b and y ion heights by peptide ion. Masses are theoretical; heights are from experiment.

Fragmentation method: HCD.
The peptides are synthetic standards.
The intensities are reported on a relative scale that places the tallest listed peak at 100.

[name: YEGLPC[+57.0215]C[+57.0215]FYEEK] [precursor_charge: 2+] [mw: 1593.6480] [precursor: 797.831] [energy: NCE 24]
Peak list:
(147.11, 1) <y1>
(276.16, 2) <y2>
(293.11, 17) <b2>
(350.13, 40) <b3>
(405.20, 1) <y3>
(463.22, 12) <b4>
(566.73, 33) <y8^2+>
(568.26, 2) <y4>
(623.27, 2) <y9^2+>
(715.33, 2) <y5>
(875.36, 3) <y6>
(1035.39, 4) <y7>
(1132.44, 100) <y8>
(1245.53, 2) <y9>
(1302.55, 16) <y10>

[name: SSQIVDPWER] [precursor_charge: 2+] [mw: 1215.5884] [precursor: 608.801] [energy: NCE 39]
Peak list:
(175.07, 5) <b2>
(175.12, 18) <y1>
(303.13, 8) <b3>
(304.16, 3) <y2>
(416.21, 2) <b4>
(490.24, 3) <y3>
(587.29, 100) <y4>
(702.32, 4) <y5>
(801.39, 6) <y6>
(914.47, 4) <y7>

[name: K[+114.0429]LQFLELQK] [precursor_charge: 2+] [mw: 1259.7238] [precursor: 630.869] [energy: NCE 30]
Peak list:
(147.11, 14) <y1>
(275.17, 5) <y2>
(356.23, 9) <b2>
(484.29, 8) <b3>
(517.30, 5) <y4>
(630.38, 5) <y5>
(631.36, 100) <b4>
(777.45, 10) <y6>
(905.51, 15) <y7>
(1018.59, 7) <y8>

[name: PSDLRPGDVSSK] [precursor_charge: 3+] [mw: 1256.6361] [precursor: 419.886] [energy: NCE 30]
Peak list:
(147.11, 22) <y1>
(185.09, 6) <b2>
(234.14, 19) <y2>
(285.16, 3) <b5^2+>
(300.12, 7) <b3>
(321.18, 11) <y3>
(333.68, 2) <b6^2+>
(419.71, 13) <b8^2+>
(479.77, 64) <y9^2+>
(512.76, 5) <b10^2+>
(537.28, 24) <y10^2+>
(580.80, 100) <y11^2+>
(592.29, 2) <y6>
(689.35, 12) <y7>
(838.41, 7) <b8>

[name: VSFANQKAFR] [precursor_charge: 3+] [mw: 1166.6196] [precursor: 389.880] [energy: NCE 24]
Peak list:
(175.12, 3) <y1>
(187.11, 7) <b2>
(322.19, 3) <y2>
(382.21, 7) <y6^2+>
(393.22, 7) <y3>
(417.73, 21) <y7^2+>
(491.27, 53) <y8^2+>
(521.32, 7) <y4>
(534.78, 100) <y9^2+>
(649.38, 5) <y5>
(763.42, 8) <y6>
(834.46, 9) <y7>

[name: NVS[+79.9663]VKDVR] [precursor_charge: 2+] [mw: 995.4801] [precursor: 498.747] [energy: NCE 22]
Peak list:
(175.12, 2) <y1>
(214.12, 5) <b2>
(274.19, 100) <y2>
(381.12, 3) <b3>
(389.21, 2) <y3>
(392.19, 14) <y6^2+>
(517.31, 6) <y4>
(616.38, 5) <y5>
(723.31, 49) <b6>
(783.38, 9) <y6>
(822.38, 1) <b7>

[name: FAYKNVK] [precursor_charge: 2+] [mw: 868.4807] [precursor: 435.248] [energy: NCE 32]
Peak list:
(147.11, 28) <y1>
(219.11, 34) <b2>
(246.18, 9) <y2>
(326.19, 18) <y5^2+>
(360.22, 43) <y3>
(361.71, 38) <y6^2+>
(488.32, 37) <y4>
(624.31, 10) <b5>
(651.38, 100) <y5>
(722.42, 70) <y6>

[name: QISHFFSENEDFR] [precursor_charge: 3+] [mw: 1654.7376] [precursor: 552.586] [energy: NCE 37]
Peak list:
(175.12, 15) <y1>
(322.19, 100) <y2>
(437.21, 13) <y3>
(466.24, 4) <b4>
(566.26, 9) <y4>
(613.31, 2) <b5>
(664.29, 2) <y10^2+>
(680.30, 17) <y5>
(809.34, 6) <y6>
(896.37, 13) <y7>
(1043.44, 6) <y8>
(1190.51, 4) <y9>

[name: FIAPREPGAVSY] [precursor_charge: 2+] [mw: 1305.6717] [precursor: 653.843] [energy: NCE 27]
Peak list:
(182.08, 39) <y1>
(261.16, 48) <b2>
(269.11, 100) <y2>
(332.20, 14) <b3>
(368.18, 4) <y3>
(434.74, 1) <b8^2+>
(470.26, 8) <b9^2+>
(488.25, 4) <y9^2+>
(519.79, 6) <b10^2+>
(523.77, 5) <y10^2+>
(563.31, 6) <b11^2+>
(585.35, 1) <b5>
(593.29, 5) <y6>
(714.39, 7) <b6>
(868.47, 3) <b8>
(878.44, 1) <y8>
(939.50, 35) <b9>
(975.49, 33) <y9>
(1038.57, 54) <b10>
(1046.53, 40) <y10>
(1125.61, 9) <b11>
(1159.61, 1) <y11>

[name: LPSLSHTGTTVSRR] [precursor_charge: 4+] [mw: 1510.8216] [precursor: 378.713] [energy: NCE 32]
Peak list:
(175.12, 55) <y1>
(209.63, 3) <y3^2+>
(211.14, 7) <b2>
(338.85, 16) <y9^3+>
(360.21, 5) <y6^2+>
(367.86, 20) <y10^3+>
(388.72, 37) <y7^2+>
(397.21, 5) <b8^2+>
(405.56, 10) <y11^3+>
(418.25, 7) <y3>
(434.57, 18) <y12^3+>
(439.25, 60) <y8^2+>
(466.92, 5) <y13^3+>
(507.78, 39) <y9^2+>
(517.32, 3) <y4>
(551.29, 100) <y10^2+>
(607.83, 24) <y11^2+>
(651.35, 73) <y12^2+>
(776.44, 8) <y7>
(877.48, 7) <y8>

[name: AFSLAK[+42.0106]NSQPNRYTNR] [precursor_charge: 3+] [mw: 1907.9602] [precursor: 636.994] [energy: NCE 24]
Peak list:
(219.11, 13) <b2>
(306.14, 9) <b3>
(419.23, 2) <b4>
(460.74, 8) <y7^2+>
(490.27, 2) <b5>
(524.77, 3) <y8^2+>
(568.28, 7) <y9^2+>
(625.31, 22) <y10^2+>
(660.37, 1) <b6>
(710.36, 31) <y11^2+>
(745.88, 65) <y12^2+>
(802.42, 25) <y13^2+>
(845.93, 100) <y14^2+>
(919.47, 2) <y15^2+>

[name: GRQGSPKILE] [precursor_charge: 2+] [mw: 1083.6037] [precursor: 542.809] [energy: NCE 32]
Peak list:
(148.06, 10) <y1>
(214.13, 3) <b2>
(261.14, 37) <y2>
(292.15, 16) <b6^2+>
(356.20, 23) <b7^2+>
(374.23, 2) <y3>
(412.74, 100) <b8^2+>
(469.28, 40) <b9^2+>
(486.24, 56) <b5>
(583.29, 2) <b6>
(599.38, 5) <y5>
(711.39, 77) <b7>
(824.47, 41) <b8>

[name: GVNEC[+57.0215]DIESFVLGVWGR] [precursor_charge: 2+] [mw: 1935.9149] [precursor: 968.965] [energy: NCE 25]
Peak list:
(157.10, 6) <b2>
(175.12, 6) <y1>
(232.14, 32) <y2>
(271.14, 13) <b3>
(400.18, 13) <b4>
(418.22, 100) <y3>
(517.29, 12) <y4>
(560.21, 8) <b5>
(574.31, 81) <y5>
(575.31, 22) <y10^2+>
(675.24, 11) <b6>
(687.39, 56) <y6>
(769.38, 1) <y13^2+>
(786.46, 30) <y7>
(788.32, 18) <b7>
(833.90, 1) <y14^2+>
(890.92, 4) <y15^2+>
(917.37, 9) <b8>
(933.53, 19) <y8>
(1004.40, 5) <b9>
(1020.56, 41) <y9>
(1149.61, 51) <y10>
(1151.47, 5) <b10>
(1250.54, 8) <b11>
(1262.69, 14) <y11>
(1363.62, 8) <b12>
(1377.72, 18) <y12>
(1420.64, 3) <b13>
(1519.71, 7) <b14>
(1537.75, 15) <y13>
(1666.79, 5) <y14>
(1705.79, 2) <b15>

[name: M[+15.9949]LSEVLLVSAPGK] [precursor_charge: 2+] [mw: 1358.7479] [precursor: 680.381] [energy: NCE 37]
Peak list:
(147.11, 8) <y1>
(204.13, 14) <y2>
(261.13, 36) <b2>
(301.19, 100) <y3>
(348.16, 9) <b3>
(372.22, 17) <y4>
(459.26, 20) <y5>
(477.20, 5) <b4>
(558.32, 10) <y6>
(576.27, 3) <b5>
(671.41, 8) <y7>
(689.35, 2) <b6>
(784.49, 7) <y8>
(883.56, 3) <y9>
(1012.60, 2) <y10>
(1099.64, 4) <y11>